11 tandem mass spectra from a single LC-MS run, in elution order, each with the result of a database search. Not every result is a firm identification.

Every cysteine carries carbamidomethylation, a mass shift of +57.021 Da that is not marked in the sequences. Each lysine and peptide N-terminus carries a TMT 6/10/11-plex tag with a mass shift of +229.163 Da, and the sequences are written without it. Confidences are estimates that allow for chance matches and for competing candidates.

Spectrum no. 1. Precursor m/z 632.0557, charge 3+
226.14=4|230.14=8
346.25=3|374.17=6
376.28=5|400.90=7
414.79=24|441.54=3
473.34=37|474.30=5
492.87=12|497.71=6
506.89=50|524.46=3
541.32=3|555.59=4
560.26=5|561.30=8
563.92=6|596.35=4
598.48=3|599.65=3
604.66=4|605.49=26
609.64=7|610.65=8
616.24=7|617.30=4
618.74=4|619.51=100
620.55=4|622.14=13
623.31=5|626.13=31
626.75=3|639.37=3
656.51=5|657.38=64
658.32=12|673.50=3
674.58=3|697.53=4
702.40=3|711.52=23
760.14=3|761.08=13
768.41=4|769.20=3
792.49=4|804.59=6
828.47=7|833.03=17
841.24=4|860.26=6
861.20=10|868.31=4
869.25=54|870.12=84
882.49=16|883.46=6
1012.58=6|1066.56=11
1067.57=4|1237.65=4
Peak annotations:
376.28  y1 +K
473.34  y2 +P
560.26  y3 +S
657.38  y4 +P
882.49  y6 +PQ
1066.56  y8 +PS
761.08  y10++ +PK
804.59  y11++ +S
374.17  b2 +GS
828.47  b4 +PK
414.79  b4++
1012.58  b6 +PS
506.89  b6++
1237.65  b8 +PQ
619.51  b8++
711.52  b10++ +PS
760.14  b11++ +P
639.37  y4-H2O
768.41  y5-NH3
346.25  a2
610.65  b8-H2O++ or b8-NH3++
626.13  precursor-H2O+++
474.30  y2 isotope
658.32  y4 isotope
883.46  y6 isotope
1067.57  y8 isotope
Top hit: GSPKPSPQPSPK
Match probability: 0.99
Calculated mass: 1893.1292 Da
Precursor mass error: +8.5 ppm
Cleavages seen: 8 of 11
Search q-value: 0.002

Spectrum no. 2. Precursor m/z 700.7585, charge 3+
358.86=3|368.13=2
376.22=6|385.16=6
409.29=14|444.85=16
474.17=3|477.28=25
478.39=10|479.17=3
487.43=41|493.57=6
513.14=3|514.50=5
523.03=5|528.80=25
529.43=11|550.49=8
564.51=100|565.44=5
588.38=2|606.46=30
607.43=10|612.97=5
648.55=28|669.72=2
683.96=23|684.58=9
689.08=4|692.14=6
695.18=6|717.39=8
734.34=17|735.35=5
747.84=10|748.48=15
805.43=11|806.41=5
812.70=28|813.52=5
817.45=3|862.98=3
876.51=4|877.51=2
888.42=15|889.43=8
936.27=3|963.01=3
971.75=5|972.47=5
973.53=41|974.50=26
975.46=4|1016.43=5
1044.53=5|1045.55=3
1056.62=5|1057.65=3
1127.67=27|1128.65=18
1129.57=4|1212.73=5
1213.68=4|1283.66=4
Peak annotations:
376.22  y1 +K
477.28  y2 +T
606.46  y3 +E
734.34  y4 +Q
805.43  y5 +A
876.51  y6 +A
973.53  y7 +P
487.43  y7++
1044.53  y8 +A
1212.73  y10 +PA
1283.66  y11 +A
817.45  b3 +KTE
409.29  b3++
888.42  b4 +A
444.85  b4++
1056.62  b6 +PA
528.80  b6++
1127.67  b7 +A
564.51  b7++
612.97  b8++ +P
648.55  b9++ +A
683.96  b10++ +A
747.84  b11++ +Q
812.70  b12++ +E
862.98  b13++ +T
588.38  y3-H2O
717.39  y4-NH3
478.39  y2 isotope
607.43  y3 isotope
735.35  y4 isotope
806.41  y5 isotope
877.51  y6 isotope
889.43  b4 isotope
974.50  y7 isotope
1045.55  y8 isotope
1057.65  b6 isotope
1128.65  b7 isotope
1213.68  y10 isotope
Top hit: KTEAPAAPAAQETK
Match probability: 0.90
Calculated mass: 2099.2195 Da
Precursor mass error: +16.3 ppm
Cleavages seen: 10 of 13

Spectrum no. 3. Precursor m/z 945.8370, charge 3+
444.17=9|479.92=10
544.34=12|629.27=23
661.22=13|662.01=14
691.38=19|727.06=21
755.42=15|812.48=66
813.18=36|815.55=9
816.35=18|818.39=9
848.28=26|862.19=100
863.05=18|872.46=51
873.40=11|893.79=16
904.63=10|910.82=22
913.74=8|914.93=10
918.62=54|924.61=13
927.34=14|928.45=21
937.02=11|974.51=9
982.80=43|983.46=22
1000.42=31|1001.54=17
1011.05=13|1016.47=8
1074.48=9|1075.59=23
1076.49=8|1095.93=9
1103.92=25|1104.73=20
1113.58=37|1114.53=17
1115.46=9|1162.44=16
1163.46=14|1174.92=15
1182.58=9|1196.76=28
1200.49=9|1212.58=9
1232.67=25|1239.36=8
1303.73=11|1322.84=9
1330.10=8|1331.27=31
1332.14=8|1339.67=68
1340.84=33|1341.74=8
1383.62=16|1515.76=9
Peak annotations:
444.17  y4
629.27  y6 +GQ
815.55  y8 +GE
872.46  y9 +G
1000.42  y10 +Q
1113.58  y11 +L
1212.58  y12 +V
1383.62  y14 +GN
1239.36  y21++
479.92  b4++
544.34  b5++ +E
727.06  b8++ +AYM
755.42  b9++ +G
812.48  b10++ +N
862.19  b11++ +V
918.62  b12++ +L
982.80  b13++ +Q
1011.05  b14++ +G
1103.92  b16++ +GE
1196.76  b18++ +GQ
1331.27  b21++ +APT
983.46  y10-NH3
1303.73  b7-H2O
873.40  y9 isotope
1001.54  y10 isotope
1114.53  y11 isotope
Top hit: EE[Methyl]VKEAYMGNVLQGGEGQAPTR
Match probability: 0.45
Not ruled out: E[Methyl]EVKEAYMGNVLQGGEGQAPTR (0.30); EEVKE[Methyl]AYMGNVLQGGEGQAPTR (0.15)

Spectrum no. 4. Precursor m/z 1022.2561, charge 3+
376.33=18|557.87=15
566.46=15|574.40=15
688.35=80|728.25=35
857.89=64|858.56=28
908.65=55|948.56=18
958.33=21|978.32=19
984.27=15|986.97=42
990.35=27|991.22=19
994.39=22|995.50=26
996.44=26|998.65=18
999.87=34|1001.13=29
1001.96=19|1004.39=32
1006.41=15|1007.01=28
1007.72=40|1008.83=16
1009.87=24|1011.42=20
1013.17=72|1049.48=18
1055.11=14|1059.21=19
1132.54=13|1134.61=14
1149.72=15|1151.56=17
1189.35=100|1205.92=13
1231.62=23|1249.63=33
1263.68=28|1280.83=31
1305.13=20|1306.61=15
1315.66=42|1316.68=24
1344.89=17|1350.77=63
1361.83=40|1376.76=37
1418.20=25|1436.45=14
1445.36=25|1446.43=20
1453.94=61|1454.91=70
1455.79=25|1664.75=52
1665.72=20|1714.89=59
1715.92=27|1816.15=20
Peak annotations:
376.33  y1 +K
1149.72  y5
1263.68  y6 +N
1376.76  y7 +I
1714.89  y10 +PQI
857.89  y10++
1816.15  y11 +T
908.65  y11++
1059.21  y14++ +TTV
1189.35  y16++ +PY
1361.83  y20++
574.40  b4
688.35  b5 +N
948.56  b7 +PY
1049.48  b8 +T
1249.63  b10 +TV
1350.77  b11 +T
1280.83  y18-H2O++
1132.54  b9-H2O
1231.62  b10-H2O
958.33  y12++ or b16++
1715.92  y10 isotope
Top hit: LSGSNPYTTVTPQIINSKWE[Methyl]K
Match probability: 0.80
Not ruled out: another sequence or form (0.20)

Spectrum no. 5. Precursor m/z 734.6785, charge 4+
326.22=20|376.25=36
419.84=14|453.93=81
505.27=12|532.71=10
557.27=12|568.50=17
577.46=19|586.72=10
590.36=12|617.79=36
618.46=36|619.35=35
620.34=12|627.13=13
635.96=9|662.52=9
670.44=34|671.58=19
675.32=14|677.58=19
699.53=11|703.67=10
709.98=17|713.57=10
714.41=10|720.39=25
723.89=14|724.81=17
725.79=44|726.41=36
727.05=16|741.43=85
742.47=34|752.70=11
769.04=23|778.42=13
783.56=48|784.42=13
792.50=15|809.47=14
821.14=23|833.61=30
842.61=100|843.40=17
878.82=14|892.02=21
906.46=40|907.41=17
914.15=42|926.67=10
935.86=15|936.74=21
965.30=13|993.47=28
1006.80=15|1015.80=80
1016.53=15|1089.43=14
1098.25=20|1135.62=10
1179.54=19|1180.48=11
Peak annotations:
809.47  y7
906.46  y8 +P
453.93  y8++
1179.54  y11 +DGT
590.36  y11++
769.04  y12++ +K
842.61  y13++ +F
892.02  y14++ +V
993.47  y16++ +N[Deamidated]S
662.52  y16+++
1098.25  y18++ +PL
557.27  b3 +LTL
670.44  b4 +L
741.43  b5 +A
936.74  b13++
965.30  b14++ +G
1015.80  b15++ +T
1135.62  b9-H2O
671.58  b4 isotope
742.47  b5 isotope
907.41  y8 isotope
1180.48  y11 isotope
Top hit: LTLLAPLN[Deamidated]SVFKDGTPPIDAHTR
Match probability: 0.90
Calculated mass: 2934.6584 Da
Precursor mass error: +9.0 ppm
Cleavages seen: 12 of 22
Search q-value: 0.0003

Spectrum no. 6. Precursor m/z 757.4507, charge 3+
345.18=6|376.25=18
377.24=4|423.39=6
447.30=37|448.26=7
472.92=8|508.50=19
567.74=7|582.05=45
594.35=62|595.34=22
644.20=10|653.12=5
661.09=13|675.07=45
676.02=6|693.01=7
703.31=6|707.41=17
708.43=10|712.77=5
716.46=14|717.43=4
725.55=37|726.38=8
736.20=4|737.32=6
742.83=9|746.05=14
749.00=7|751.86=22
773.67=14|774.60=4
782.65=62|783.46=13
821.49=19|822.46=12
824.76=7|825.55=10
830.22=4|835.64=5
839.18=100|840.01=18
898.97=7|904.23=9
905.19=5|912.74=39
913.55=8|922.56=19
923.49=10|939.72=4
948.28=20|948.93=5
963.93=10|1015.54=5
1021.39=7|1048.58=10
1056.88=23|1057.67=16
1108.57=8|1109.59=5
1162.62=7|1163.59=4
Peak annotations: -
Top hit: unknown

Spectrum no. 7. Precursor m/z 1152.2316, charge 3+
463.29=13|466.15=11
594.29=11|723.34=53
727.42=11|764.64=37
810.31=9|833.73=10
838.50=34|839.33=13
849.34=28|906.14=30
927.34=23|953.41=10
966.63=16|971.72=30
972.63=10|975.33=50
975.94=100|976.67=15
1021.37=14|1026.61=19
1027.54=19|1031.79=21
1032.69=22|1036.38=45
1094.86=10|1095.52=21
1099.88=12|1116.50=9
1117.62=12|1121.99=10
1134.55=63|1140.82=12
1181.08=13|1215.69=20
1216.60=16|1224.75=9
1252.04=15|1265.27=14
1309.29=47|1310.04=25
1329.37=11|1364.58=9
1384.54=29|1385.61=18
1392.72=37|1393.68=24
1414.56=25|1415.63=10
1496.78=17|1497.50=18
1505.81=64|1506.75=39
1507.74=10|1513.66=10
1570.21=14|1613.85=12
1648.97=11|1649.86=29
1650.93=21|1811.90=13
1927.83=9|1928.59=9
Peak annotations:
463.29  y2 +SK
838.50  y5 +FVE
975.33  y6 +D[Cation:Na]
1117.62  y8 +AA
1414.56  y11 +PSL
764.64  y12++ +L
906.14  y15++ +PAD
971.72  y16++ +M
1036.38  y17++ +E
1329.37  y22++
1364.58  y23++ +A
1570.21  y26++ +HCI
727.42  b4
927.34  b6 +AE
1026.61  b7 +V
1384.54  b10 +END
1513.66  b11 +E
1927.83  b15
1021.37  b16++ +L
1309.29  b22++
1496.78  b25++ +FVE
839.33  y5 isotope
1385.61  b10 isotope
1415.63  y11 isotope
Top hit: SHCIAEVENDEMPADLPSLAADFVESK with a sodium ion in place of a proton (+21.982 Da) (unlocalised)
Match probability: 0.90

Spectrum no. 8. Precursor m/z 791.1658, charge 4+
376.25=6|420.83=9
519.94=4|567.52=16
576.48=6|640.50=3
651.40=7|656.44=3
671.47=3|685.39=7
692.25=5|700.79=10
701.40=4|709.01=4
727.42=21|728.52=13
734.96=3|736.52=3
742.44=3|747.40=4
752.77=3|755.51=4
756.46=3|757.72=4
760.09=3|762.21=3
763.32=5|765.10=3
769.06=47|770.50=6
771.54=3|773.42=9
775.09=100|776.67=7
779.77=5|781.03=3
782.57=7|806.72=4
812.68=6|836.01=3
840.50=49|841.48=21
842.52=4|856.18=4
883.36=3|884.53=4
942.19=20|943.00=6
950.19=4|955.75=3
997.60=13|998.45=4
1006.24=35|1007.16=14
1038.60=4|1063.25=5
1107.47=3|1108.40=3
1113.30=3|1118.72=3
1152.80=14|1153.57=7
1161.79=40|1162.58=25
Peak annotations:
671.47  y5
883.36  y7 +DP
884.53  y16++
942.19  y17++ +N[Deamidated]
1006.24  y18++ +Q
1161.79  y21++ +PTL
775.09  y21+++
656.44  b4
727.42  b5 +A
840.50  b6 +L
420.83  b6++
1038.60  b8 +PT
1152.80  y21-H2O++
728.52  b5 isotope
841.48  b6 isotope
Top hit: LPDTALPTLQN[Deamidated]GAAVTDLAWDPFDPHR
Match probability: 0.60
Not ruled out: another sequence or form (0.40)

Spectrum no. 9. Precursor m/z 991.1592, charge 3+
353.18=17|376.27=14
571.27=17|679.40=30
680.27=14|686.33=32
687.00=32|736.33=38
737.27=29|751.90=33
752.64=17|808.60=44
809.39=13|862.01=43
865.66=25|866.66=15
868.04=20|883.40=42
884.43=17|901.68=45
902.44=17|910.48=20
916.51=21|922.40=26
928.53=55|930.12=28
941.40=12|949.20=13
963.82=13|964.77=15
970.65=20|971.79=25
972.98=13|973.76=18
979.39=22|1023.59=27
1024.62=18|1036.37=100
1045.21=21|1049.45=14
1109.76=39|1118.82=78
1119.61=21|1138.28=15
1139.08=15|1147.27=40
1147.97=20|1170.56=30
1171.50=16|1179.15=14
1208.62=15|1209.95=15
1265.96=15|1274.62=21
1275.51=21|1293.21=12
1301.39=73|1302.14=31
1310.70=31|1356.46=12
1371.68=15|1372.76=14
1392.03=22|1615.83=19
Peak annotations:
353.18  y3 +YGN
679.40  y7
736.33  y8 +G
883.40  y9 +F
1170.56  y12 +GTE
1356.46  y14 +DA
571.27  b3 +INN
910.48  b6 +PEL
1023.59  b7 +L
1208.62  b9 +GQ
1371.68  b10 +Y
751.90  b11++ +M
1615.83  b12 +I
808.60  b12++
901.68  b14++ +DA
930.12  b15++ +G
1045.21  b17++ +TE
1118.82  b18++ +F
1147.27  b19++ +G
1274.62  b22++ +PGT
1392.03  b24++ +AY
1109.76  b18-H2O++
1138.28  b19-H2O++
1301.39  b23-H2O++
680.27  y7 isotope
884.43  y9 isotope
1024.62  b7 isotope
1171.50  y12 isotope
1372.76  b10 isotope
Top hit: INNPELLGQYMIDAGTEFGPGTAYGN
Match probability: 0.90
Calculated mass: 2970.4272 Da
Precursor mass error: +9.6 ppm
Cleavages seen: 15 of 25
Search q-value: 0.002

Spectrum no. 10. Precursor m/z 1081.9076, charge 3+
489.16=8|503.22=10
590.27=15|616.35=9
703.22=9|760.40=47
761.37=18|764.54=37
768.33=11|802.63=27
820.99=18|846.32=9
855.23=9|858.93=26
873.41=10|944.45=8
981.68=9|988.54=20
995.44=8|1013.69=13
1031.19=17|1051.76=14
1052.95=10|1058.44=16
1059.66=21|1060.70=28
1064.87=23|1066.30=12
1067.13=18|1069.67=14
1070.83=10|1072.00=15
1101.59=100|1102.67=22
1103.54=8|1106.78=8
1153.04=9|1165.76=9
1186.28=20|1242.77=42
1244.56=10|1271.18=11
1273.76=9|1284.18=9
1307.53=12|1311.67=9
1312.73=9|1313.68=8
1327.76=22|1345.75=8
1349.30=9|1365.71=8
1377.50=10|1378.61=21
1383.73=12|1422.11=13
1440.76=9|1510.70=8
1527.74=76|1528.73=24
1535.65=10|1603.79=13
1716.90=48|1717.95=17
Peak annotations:
489.16  y4
590.27  y5 +T
703.22  y6 +L
760.40  y7 +G
873.41  y8 +L
944.45  y9 +A
1059.66  y10 +D
1244.56  y12 +NA
1527.74  y15 +PGE
764.54  y15++
820.99  y16++ +L
1072.00  y20++
988.54  b8
1101.59  b9 +I
1311.67  b11 +PL
1440.76  b12 +E
1603.79  b13 +Y
1716.90  b14 +L
858.93  b14++
1186.28  b21++
1242.77  b22++ +L
1271.18  b23++ +G
1327.76  b24++ +L
1510.70  y15-NH3
616.35  a4
761.37  y7 isotope
1102.67  b9 isotope
1528.73  y15 isotope
1717.95  b14 isotope
Top hit: SN[Deamidated]LVGMGVIPLEYLPGENADALGLTGQER
Match probability: 0.85
Not ruled out: another sequence or form (0.15)
Calculated mass: 3242.6696 Da
Precursor mass error: +9.7 ppm
Cleavages seen: 14 of 28
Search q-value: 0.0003

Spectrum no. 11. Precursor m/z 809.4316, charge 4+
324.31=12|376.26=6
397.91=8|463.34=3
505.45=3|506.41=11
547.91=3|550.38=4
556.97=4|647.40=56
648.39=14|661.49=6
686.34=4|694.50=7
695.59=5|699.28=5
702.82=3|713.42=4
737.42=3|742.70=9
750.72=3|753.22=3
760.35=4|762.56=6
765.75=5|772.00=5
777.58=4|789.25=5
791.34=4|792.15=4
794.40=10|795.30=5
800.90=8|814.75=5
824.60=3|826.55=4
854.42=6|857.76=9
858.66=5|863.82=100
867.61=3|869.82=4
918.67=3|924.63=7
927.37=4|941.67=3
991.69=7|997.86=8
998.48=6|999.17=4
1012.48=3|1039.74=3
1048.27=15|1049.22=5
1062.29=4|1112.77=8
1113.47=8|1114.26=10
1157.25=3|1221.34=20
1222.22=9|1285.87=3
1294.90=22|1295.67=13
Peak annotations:
376.26  y1 +K
463.34  y2 +S
550.38  y3 +S
647.40  y4 +P
324.31  y4++
794.40  y5 +F
867.61  y13++
924.63  y14++ +N
997.86  y15++ +F
1062.29  y16++ +Q
713.42  b4
826.55  b5 +L
506.41  b7++ +NA
1048.27  b16++
1157.25  b18++ +MS
1221.34  b19++ +Q
1294.90  b20++ +F
1112.77  y17++ or b8
648.39  y4 isotope
795.30  y5 isotope
Top hit: LLQELNATQFNITDEIMSQFPSSK + a sodium ion in place of a proton (+21.982 Da) (site open)
Match probability: 0.90

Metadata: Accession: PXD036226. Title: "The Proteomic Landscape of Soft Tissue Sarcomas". The sample derives from Homo sapiens. FFPE deparaffinisation, heat lysis, FASP trypsin digestion, TMT 11-plex labelling with pooled reference (131C), high-pH reversed-phase fractionation into 10 fractions, nanoLC on C18 50 cm, Orbitrap Fusion Lumos SPS-MS3. Sample details: material: formalin-fixed paraffin-embedded tumour tissue; clinical group: soft tissue sarcoma; mixed: 10 sarcoma patient samples plus pooled reference; fraction: high-pH fraction 05. The sample was digested using trypsin. Recorded with CID fragmentation (instrument: Orbitrap Fusion Lumos). Fragment masses are of low resolution, good to about 0.5 m/z.